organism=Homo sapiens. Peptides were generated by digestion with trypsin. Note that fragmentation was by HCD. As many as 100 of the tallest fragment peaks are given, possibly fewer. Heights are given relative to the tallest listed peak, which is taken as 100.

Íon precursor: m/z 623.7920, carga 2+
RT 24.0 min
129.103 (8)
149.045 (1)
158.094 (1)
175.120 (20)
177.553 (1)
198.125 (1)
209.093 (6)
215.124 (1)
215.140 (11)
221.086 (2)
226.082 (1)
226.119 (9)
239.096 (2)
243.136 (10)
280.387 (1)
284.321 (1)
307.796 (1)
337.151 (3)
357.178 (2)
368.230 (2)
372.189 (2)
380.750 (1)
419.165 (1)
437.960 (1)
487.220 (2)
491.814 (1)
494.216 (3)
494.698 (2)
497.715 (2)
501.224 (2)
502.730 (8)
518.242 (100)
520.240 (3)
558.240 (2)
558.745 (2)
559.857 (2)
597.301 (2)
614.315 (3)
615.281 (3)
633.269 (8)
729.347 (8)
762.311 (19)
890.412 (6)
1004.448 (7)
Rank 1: LENKEDPMDR (prob. 99%)
Mods: none
Calculated monoisotopic mass: 1245.5660 Da
Error: +2.8 ppm
Explained intensity: 79%
Backbone bonds with an ion: 6 of 9
Source protein: Transmembrane protein 200A (TMEM200A, Q86VY9)
Taxon: Homo sapiens
Order taken from the database: L1-E2, P7-D9
Fragment ions: [(158.094, "y_1-NH3"), (175.120, "y_1"), (215.140, "a_2"), (243.136, "b_2"), (357.178, "b_3"), (372.189, "int(ENK)"), (487.220, "int(NKED)"), (494.216, "y_8-NH3 2+"), (502.730, "y_8 2+"), (518.242, "y_4"), (558.240, "y_9-H2O 2+"), (558.745, "y_9-H2O 2+ isotope"), (614.315, "b_5"), (615.281, "precursor-NH3 2+"), (633.269, "y_5"), (729.347, "b_6"), (762.311, "y_6"), (890.412, "y_7"), (1004.448, "y_8")]